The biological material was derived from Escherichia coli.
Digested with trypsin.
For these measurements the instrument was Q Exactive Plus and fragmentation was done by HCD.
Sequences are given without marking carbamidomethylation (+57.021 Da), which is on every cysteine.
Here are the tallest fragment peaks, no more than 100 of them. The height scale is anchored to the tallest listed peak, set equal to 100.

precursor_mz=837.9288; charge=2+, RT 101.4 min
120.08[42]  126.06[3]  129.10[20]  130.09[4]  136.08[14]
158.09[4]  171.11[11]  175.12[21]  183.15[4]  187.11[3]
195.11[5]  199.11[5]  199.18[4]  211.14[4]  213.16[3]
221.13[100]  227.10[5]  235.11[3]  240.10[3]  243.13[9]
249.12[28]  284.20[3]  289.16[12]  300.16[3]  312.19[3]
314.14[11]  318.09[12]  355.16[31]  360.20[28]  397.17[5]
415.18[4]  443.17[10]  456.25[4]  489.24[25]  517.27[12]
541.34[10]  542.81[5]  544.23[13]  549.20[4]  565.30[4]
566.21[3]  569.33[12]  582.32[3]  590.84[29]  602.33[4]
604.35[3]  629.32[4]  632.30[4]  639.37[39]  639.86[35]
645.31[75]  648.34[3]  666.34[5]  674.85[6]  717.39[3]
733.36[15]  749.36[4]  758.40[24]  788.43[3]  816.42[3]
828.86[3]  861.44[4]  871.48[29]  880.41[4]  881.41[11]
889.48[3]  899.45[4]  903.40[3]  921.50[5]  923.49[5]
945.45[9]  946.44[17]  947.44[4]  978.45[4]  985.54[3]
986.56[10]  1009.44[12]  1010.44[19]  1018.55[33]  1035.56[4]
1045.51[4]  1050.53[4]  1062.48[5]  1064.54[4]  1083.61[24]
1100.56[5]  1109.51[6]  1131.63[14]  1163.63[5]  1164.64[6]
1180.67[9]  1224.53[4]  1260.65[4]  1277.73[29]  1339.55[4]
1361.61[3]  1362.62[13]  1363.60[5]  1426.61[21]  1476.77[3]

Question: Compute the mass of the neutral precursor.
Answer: Result 1673.843 Da; calc: (m/z − 1.00728) × 2.

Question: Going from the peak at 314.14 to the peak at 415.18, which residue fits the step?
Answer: Gap of 101.04 observed, consistent with residue mass 101.05 for threonine (T).

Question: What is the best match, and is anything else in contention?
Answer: {"TPDTELFLLPGMANR": "confident"}

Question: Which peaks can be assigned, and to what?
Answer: {"175.12": "y1", "289.16": "y2", "360.20": "y3", "645.31": "y6", "758.40": "y7", "871.48": "y8", "1018.55": "y9", "1131.63": "y10", "1260.65": "y11", "1476.77": "y13", "199.11": "b2", "314.14": "b3", "415.18": "b4", "544.23": "b5", "158.09": "y1-NH3", "397.17": "b4-H2O", "899.45": "b8-H2O", "171.11": "a2", "443.17": "PDTE internal", "120.08": "imm. F"}
Likely also present: AVLEGVPEQPLTPPPGIVTVNIDR (3+, m/z 837.80): b3 284.20, y4 517.27, b6 569.33, y6 717.39, b9 923.49, y9 986.56, y10 1083.61, y11 1180.67, y12 1277.73